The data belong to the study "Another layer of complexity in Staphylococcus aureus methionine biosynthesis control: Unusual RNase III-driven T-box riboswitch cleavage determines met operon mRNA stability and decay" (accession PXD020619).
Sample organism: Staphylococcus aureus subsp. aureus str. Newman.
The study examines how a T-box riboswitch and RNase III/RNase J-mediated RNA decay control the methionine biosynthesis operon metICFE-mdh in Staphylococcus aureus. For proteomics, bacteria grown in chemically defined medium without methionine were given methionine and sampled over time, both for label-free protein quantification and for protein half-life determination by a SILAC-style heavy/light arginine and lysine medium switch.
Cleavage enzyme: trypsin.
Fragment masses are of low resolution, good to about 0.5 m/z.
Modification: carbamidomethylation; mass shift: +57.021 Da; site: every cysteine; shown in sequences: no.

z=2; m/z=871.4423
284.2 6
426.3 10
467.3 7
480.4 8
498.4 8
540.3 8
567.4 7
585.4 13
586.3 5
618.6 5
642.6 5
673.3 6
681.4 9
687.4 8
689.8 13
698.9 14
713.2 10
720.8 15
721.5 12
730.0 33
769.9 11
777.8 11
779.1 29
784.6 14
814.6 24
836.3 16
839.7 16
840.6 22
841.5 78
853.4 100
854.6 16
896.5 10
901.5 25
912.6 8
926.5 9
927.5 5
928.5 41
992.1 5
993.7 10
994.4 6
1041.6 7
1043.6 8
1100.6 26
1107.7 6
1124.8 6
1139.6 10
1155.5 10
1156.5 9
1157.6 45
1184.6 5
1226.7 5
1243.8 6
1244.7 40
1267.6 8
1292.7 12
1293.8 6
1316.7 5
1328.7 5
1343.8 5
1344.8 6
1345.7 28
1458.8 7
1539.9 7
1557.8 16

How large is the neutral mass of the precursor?
The m/z less the proton mass (1.00728), all multiplied by 2, is 1740.870 Da.

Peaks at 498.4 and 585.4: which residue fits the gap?
Observed difference: 87.0. Matching residue: serine (S). Residue mass: 87.0.

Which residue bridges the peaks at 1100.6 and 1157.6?
The gap is 57.0, which matches glycine (G), residue mass 57.0.

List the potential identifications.
IAVLTSGGDSPGM[Oxidation]NAAVR[Label:13C(6)15N(4)] (good)

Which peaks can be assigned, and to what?
y4: 426.3
y5 +N: 540.3
y6 +M[Oxidation]: 687.4
y8 +PG: 841.5
y9 +S: 928.5
y10 +D: 1043.6
y11 +G: 1100.6
y12 +G: 1157.6
y13 +S: 1244.7
y14 +T: 1345.7
y14(2+): 673.3
y15(2+) +L: 730.0
b5: 498.4
b6 +S: 585.4
b7 +G: 642.6
b9 +GD: 814.6
b10 +S: 901.5
b14: 1316.7
y12-H2O: 1139.6
y13-H2O: 1226.7
y14-NH3: 1328.7
b5-H2O: 480.4
b6-H2O: 567.4
b8-H2O: 681.4
b13-H2O: 1184.6
y16 or b17: 1557.8
b6+i: 586.3